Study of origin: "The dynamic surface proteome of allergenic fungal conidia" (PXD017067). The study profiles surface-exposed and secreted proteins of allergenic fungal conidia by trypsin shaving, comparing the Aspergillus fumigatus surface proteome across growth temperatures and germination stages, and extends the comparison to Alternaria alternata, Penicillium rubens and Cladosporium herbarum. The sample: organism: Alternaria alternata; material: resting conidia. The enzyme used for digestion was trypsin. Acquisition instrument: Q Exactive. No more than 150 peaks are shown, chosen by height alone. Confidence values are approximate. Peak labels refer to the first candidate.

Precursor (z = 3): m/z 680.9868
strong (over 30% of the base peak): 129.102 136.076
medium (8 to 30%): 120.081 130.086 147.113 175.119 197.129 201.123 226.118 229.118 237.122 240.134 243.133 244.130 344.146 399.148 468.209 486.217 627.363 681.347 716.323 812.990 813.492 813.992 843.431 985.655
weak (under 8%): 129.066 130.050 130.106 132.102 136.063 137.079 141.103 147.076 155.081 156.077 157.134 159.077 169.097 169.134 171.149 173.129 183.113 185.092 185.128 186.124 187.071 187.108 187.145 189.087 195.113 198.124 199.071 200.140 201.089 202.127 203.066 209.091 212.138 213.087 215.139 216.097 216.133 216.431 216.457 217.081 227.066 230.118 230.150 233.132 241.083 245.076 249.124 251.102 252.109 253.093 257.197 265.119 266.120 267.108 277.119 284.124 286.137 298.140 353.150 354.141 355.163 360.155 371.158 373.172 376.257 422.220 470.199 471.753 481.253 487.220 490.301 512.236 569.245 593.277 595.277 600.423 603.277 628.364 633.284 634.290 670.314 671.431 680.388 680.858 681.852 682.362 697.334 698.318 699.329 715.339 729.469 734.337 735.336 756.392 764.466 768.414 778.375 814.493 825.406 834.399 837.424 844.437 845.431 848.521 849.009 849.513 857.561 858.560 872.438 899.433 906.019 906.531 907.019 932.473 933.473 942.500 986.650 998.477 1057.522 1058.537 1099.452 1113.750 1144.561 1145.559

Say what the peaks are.
147.113: y(1)
376.257: y(3)
490.301: y(4)
627.363: y(5)
756.392: y(6)
843.431: y(7)
422.220: y(7)++
942.500: y(8)
471.753: y(8)++
1057.522: y(9)
1144.561: y(10)
778.375: y(13)++
486.217: b(4)
633.284: b(5)
734.337: b(6)
1099.452: b(9)
129.102: y(1)-H2O
130.086: y(1)-NH3
257.197: y(2)-H2O
825.406: y(7)-H2O
468.209: b(4)-H2O
716.323: b(6)-H2O
201.089: a(2)
354.141: SEH internal
355.163: DKE-H2O internal
373.172: DKE internal
481.253: HNTK internal
120.081: imm. F
136.076: imm. Y
130.106: y(1)-H2O M+1
137.079: imm. Y M+1
487.220: b(4) M+1
628.364: y(5) M+1
634.290: b(5) M+1
735.336: b(6) M+1
844.437: y(7) M+1
1145.559: y(10) M+1

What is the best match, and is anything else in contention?
- [Acetyl]-ADKEFTYSDVSEHNTKK - 0.99